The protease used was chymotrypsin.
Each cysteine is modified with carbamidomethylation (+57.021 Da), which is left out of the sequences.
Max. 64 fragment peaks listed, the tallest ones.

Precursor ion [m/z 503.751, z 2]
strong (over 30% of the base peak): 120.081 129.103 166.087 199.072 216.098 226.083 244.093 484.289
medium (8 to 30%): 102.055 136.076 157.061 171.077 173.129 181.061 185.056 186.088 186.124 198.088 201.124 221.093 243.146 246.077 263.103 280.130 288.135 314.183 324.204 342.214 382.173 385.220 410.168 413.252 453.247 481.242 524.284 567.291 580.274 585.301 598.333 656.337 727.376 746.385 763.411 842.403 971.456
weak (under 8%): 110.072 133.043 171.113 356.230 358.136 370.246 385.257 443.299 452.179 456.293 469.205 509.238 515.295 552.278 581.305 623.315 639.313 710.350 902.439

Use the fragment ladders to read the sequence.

The precursor at m/z 503.751, charge 2+, has a neutral mass of 1005.487 Da.

Reading the y ions from the C-terminus, with water plus a proton (19.018) as the start:
y1 166.087: +147.069 = F
y2 280.130: +114.043 = N
y ion 763.411: +483.281 = a stretch of undetermined residues
Whole peptide (MH+) minus the last y ion: 243.08 = a gap, perhaps D + Q, or E + N, or G + W

For the b series, read from the N-terminus and start from a proton (1.007):
b2 244.093: +243.086 = a gap, perhaps D + Q, or E + N, or G + W
b ion 358.136: +114.043 = maybe N, or G + G
b ion 585.301: +227.165 = a gap, perhaps K + V
b ion 656.337: +71.036 = A
b ion 727.376: +71.039 = A
What is left from the last b ion to MH+ less water: 261.11 = a gap, perhaps F + N

Together the steps give [243.086 Da][114.043 Da][227.165 Da]AANF, with each open stretch written as its mass.

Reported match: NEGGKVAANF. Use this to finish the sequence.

NE accounts for the 243.086 gap (calc. 243.086).
GG accounts for the 114.043 gap (calc. 114.043).
KV accounts for the 227.165 gap (calc. 227.163).
The whole peptide comes to 1005.488 Da, against 1005.487 measured.

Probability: 99%
Peak labels: 120.08 (F immonium), 216.10 (a(2)), 166.09 (y(1)), 226.08 (b(2)-18), 244.09 (b(2)), 342.21 (internal-GGKV), 763.41 (y(8)), 102.06 (E immonium), 263.10 (y(2)-17), 243.15 (internal-GGK), 585.30 (b(6)), 280.13 (y(2)), 567.29 (b(6)-18), 186.12 (internal-GK), 727.38 (b(8)), 746.39 (y(8)-17), 186.09 (internal-AN), 656.34 (b(7)), 171.11 (internal-VA), 358.14 (b(4)), 639.31 (b(7)-17), 710.35 (b(8)-17), 370.25 (internal-KVAA), 469.21 (b(5)-17), 356.23 (internal-GKVA)